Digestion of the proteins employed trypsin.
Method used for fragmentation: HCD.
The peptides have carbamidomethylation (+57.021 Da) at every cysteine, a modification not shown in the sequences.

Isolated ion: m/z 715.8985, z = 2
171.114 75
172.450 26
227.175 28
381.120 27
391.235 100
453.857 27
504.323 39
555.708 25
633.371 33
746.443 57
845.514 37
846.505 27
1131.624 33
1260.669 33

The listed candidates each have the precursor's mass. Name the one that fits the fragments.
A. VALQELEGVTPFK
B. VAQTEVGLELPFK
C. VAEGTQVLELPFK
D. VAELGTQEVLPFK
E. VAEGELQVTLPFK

Choice C, VAEGTQVLELPFK. b and y ions matched: 3 for A, 6 for B, 8 for C, 5 for D and 5 for E.

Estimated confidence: confident, 99%
Ions assigned: 171.114 = b2, 391.235 = y3, 504.323 = y4, 633.371 = y5, 746.443 = y6, 845.514 = y7, 1131.624 = y10, 1260.669 = y11